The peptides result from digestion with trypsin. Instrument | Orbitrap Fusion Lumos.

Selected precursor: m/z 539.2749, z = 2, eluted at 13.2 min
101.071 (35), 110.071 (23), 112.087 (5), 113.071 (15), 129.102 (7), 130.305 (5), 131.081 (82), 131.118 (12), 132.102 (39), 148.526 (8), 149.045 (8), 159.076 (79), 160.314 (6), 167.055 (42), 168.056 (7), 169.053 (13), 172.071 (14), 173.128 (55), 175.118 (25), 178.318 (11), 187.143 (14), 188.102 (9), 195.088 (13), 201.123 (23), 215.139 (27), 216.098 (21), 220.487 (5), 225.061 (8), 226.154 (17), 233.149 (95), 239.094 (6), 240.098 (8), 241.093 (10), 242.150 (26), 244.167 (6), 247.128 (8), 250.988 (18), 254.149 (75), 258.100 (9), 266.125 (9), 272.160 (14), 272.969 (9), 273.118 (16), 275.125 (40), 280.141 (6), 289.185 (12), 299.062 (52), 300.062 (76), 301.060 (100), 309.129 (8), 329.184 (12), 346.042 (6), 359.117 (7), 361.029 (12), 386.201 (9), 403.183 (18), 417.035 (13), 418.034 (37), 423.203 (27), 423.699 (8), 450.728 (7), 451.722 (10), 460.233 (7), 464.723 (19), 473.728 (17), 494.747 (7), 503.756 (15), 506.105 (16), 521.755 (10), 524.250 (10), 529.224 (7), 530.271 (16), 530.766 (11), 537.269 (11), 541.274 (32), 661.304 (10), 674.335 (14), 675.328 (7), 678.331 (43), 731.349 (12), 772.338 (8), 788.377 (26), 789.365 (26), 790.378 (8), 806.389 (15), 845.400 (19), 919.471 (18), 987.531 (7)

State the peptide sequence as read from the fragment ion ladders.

With a charge of 2+, the precursor at m/z 539.2749 amounts to 1076.535 Da as a neutral molecule.

y ladder as read from the C-terminus, with water plus a proton (19.018) as the base:
y1 132.102: +113.084 = L/I
y2 233.149: +101.047 = T
y? 541.274: +308.125 = a gap (residues unknown)
y? 678.331: +137.057 = H
y? 806.389: +128.058 = Q
y? 919.471: +113.082 = L/I
Taking the last y ion from MH+ leaves 158.07 = a gap that may be A + S, or G + T (this step gives no order)

b-ion series, N-terminus onward, starting at 1.007 (a proton):
b2 159.076: +158.069 = a gap that may be A + S, or G + T (this step gives no order)
b3 272.160: +113.084 = L/I
b? 674.335: +402.175 = a gap (residues unknown)
b? 845.400: +171.065 = a gap that may be G + N (this step gives no order)
Difference between MH+ less water and the last b ion: 214.13 = a gap that may be L/I + T (this step gives no order)

b 674.335 plus y 541.274 differs from the neutral mass plus two protons by 137.06 = H

Sequence with mass gaps: [gap 158.069]LQHH[gap 171.065]TL. Each L may be isoleucine.

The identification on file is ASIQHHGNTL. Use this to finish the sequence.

158.069 = AS (calculated 158.069)
171.065 = GN (calculated 171.064)
Total: 1076.536 Da calculated, 1076.535 Da from the precursor.

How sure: 99%
Marked peaks:
imm(Q) 101.07
imm(H) 110.07
a2 131.08
y1 132.10
b2 159.08
internal GN 172.07
internal SI-CO 173.13
internal NT-CO 188.10
internal HG 195.09
internal SI 201.12
y2-H2O 215.14
internal NT 216.10
y2 233.15
internal IQ 242.15
a3 244.17
internal HH-CO 247.13
b3-H2O 254.15
internal QH 266.13
b3 272.16
internal GNT 273.12
internal HH 275.13
internal HGN 309.13
y3-H2O 329.18
y4-H2O 386.20
internal QHH 403.18
b8++ 423.20
y8-NH3++ 451.72
b9-H2O++ 464.72
b9++ 473.73
y9-H2O++ 494.75
y9++ 503.76
y5-NH3 524.25
p-H2O++ 530.27
p-NH3++ 530.77
y5 541.27
y6-NH3 661.30
b6 674.34
y6 678.33
y7-H2O 788.38
y7-NH3 789.37
y7 806.39
b8 845.40
y8 919.47